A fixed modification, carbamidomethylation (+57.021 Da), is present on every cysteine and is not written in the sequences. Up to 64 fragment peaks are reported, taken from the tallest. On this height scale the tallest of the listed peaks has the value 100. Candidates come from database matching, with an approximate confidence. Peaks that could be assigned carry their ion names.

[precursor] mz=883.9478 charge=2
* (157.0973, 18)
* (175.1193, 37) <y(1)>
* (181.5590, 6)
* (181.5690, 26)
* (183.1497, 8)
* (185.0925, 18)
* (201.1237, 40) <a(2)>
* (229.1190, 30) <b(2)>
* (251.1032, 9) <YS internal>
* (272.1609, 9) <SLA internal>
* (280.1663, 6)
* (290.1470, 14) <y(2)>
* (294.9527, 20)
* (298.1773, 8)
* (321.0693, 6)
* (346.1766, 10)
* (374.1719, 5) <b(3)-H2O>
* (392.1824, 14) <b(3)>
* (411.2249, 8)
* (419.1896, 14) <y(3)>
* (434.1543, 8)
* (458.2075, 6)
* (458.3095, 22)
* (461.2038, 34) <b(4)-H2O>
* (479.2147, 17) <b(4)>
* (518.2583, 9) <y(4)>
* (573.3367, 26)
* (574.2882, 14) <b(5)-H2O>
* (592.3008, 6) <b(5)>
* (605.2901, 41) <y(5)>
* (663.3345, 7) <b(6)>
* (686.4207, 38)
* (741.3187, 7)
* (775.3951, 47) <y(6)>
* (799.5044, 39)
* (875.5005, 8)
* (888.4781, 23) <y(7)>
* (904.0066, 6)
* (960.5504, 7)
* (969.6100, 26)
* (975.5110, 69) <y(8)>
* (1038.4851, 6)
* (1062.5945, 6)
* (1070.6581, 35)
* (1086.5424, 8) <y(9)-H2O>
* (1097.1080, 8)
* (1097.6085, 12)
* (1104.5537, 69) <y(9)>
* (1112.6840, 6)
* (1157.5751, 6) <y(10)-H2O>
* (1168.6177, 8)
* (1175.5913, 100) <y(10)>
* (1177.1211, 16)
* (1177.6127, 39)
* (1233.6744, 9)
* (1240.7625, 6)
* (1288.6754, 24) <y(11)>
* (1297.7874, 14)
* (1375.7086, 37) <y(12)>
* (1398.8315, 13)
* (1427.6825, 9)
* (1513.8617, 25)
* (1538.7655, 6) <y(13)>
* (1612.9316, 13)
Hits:
#1 DLYSLAESIK[+42.0106]SVEDR: 0.99
Formula: C76H123N19O29
Monoisotopic mass: 1765.8734 Da
Neutral mass: 1765.881 Da
Order not fixed by the main ion series: D1-L2

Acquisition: The specimen is from Saccharomyces cerevisiae. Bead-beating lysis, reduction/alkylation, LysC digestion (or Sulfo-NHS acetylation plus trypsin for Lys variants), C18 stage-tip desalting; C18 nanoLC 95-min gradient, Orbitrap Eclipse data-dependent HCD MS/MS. Experimental condition: material: cells; medium: medium lacking leucine and uracil. Proteins were digested with trypsin. Data were collected with HCD fragmentation on Orbitrap Eclipse.